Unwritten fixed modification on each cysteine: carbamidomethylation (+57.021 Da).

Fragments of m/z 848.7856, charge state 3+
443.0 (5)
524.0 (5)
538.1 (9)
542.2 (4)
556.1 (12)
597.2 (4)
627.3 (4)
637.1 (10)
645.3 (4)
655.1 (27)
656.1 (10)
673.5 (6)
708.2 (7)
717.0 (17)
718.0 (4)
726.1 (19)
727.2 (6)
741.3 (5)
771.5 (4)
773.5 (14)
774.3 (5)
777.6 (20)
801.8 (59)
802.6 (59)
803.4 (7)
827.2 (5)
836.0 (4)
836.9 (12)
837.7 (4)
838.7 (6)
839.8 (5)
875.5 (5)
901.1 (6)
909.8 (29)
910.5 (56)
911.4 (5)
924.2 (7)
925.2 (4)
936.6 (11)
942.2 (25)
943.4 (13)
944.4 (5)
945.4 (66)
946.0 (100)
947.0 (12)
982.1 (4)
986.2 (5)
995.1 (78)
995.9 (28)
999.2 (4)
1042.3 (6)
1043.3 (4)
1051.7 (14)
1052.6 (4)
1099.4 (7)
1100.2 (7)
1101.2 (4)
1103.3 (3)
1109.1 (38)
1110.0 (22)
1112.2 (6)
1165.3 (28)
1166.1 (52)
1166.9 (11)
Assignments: {"y19 2+": 995.1, "y18 2+": 945.4, "y15 2+": 801.8, "y22 2+": 1166.1, "y21 2+": 1109.1, "y17 2+": 909.8, "b6": 655.1, "b9": 942.2, "b7": 726.1, "y13 2+": 717.0, "y14 2+": 773.5, "y20 2+": 1051.7, "b9 isotope": 943.4, "b5": 556.1, "b6 isotope": 656.1, "b6-H2O": 637.1, "b5-H2O": 538.1, "b7 isotope": 727.2, "b4": 443.0, "y6": 645.3, "b10": 999.2, "y10": 1103.3}
Match: TLIDLVAESGISELEVTEGEGKVR
Probability: 99%
PTMs: none | Elemental formula: C109H186N28O41 | Theoretical neutral mass: 2543.3330 Da | Precursor mass error: +0.8 ppm | Bond coverage: 11 of 23 | Precursor neutral mass: 2543.335 Da | Residues whose order the peaks leave open: T1-L2, E8-S9, S12-L14, E15-E18, G19-R24

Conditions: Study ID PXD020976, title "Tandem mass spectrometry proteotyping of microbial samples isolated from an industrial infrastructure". The peptides result from digestion with trypsin. The experiment used LTQ Orbitrap as its mass spectrometer. Fragment tolerance: 0.5 m/z.